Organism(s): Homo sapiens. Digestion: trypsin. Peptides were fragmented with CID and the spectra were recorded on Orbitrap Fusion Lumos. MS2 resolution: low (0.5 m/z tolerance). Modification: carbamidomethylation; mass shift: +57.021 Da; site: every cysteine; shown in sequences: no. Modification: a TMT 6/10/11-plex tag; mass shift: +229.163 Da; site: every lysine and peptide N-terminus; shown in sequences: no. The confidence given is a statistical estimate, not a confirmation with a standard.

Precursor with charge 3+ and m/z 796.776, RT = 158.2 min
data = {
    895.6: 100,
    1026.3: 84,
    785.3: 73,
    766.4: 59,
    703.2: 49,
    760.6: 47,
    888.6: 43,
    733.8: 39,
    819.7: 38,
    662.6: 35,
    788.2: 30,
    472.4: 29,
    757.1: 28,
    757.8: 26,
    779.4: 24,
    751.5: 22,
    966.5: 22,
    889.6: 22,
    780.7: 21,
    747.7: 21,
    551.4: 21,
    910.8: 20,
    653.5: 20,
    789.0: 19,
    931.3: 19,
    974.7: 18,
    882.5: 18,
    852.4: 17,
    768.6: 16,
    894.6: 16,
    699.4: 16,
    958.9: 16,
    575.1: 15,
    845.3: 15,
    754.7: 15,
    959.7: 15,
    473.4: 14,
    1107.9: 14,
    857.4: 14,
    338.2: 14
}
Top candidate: TAVFVTIFNTVNTSLNVYR [very likely, 90%]
Mods: only the fixed ones
Intensity explained: 34%
Bond coverage: 8 of 18
Protein match: Complex I assembly factor TIMMDC1, mitochondrial (TIMMDC1, Q9NPL8)
Observed mass: 2387.306 Da
What each peak is: 338.2 -> y2; 551.4 -> y4; 575.1 -> y10-H2O²⁺; 653.5 -> b10-H2O²⁺; 662.6 -> b10²⁺; 703.2 -> b11-H2O²⁺; 747.7 -> b5; 751.5 -> y6; 819.7 -> b13²⁺; 852.4 -> y7; 910.8 -> b15-H2O²⁺; 966.5 -> y8; 1026.3 -> b17²⁺; 1107.9 -> b18²⁺